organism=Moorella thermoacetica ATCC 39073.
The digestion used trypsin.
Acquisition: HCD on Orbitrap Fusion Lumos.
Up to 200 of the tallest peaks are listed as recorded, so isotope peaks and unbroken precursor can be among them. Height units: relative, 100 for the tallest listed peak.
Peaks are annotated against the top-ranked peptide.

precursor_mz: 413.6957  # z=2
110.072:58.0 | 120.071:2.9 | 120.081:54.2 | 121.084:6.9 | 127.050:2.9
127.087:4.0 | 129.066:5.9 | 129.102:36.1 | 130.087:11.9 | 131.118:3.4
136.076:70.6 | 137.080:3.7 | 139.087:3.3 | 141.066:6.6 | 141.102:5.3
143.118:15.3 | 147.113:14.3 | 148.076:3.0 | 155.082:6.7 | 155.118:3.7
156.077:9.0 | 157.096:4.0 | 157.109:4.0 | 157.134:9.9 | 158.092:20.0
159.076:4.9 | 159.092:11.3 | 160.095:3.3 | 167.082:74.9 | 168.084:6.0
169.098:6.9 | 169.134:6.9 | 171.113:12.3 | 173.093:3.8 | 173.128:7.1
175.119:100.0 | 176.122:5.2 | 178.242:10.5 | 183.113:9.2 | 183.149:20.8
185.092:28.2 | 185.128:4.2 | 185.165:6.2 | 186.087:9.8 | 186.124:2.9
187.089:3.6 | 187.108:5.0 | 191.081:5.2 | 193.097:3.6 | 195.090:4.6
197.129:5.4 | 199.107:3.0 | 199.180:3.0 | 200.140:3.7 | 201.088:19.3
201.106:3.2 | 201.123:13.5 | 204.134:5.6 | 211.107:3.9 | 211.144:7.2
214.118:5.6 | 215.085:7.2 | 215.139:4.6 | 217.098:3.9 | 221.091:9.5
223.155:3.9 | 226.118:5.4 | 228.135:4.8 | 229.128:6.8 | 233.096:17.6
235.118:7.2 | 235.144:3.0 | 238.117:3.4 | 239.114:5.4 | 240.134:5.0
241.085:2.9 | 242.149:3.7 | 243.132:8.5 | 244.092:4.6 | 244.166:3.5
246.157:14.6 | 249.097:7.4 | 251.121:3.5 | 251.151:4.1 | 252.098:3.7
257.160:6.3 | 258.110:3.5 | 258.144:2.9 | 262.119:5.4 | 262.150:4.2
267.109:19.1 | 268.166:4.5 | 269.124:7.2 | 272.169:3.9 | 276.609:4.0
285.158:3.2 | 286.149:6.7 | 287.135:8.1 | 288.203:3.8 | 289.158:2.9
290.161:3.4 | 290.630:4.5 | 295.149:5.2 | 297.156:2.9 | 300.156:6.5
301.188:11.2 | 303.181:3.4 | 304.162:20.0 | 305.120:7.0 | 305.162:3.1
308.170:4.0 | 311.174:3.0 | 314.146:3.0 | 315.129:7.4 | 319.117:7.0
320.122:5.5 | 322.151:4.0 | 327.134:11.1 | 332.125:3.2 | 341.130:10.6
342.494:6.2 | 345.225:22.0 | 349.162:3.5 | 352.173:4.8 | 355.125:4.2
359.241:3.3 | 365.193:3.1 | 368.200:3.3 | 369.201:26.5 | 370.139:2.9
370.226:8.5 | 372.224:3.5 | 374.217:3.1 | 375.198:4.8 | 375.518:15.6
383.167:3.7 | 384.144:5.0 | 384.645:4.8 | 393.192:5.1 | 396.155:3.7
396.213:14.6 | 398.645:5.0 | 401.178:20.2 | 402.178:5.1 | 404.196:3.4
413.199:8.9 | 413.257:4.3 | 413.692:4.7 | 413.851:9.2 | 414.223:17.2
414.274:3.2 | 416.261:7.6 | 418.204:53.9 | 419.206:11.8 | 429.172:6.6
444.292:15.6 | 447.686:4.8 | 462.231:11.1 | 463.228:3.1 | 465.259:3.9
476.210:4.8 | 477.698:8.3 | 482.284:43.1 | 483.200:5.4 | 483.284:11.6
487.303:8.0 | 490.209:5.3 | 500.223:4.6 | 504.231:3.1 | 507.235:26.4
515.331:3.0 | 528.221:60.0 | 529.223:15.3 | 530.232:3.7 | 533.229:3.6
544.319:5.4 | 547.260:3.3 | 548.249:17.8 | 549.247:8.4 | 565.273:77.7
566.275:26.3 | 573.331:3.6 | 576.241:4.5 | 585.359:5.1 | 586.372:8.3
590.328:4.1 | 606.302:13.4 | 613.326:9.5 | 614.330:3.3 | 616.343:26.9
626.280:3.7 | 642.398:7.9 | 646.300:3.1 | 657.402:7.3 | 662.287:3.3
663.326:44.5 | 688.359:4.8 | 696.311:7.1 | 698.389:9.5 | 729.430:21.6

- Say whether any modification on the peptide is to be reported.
  No.

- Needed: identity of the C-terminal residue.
  It is arginine (R).

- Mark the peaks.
  175.119 y(1) | 262.150 y(2) | 393.192 y(3) | 507.235 y(4) | 606.302 y(5) | 663.326 y(6) | 221.091 b(2) | 157.109 y(1)-H2O | 158.092 y(1)-NH3 | 490.209 y(4)-NH3 | 646.300 y(6)-NH3 | 193.097 a(2) | 136.076 imm. Y | 137.080 imm. Y isotope | 176.122 y(1) isotope

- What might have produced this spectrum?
  YGVNMSR 90%
Probable second peptide in the scan: HEFNPMLGHR, charge 3, m/z 413.20; its peaks: 267.109 b(2) | 369.201 y(3) | 482.284 y(4) | 528.221 b(4) | 613.326 y(5)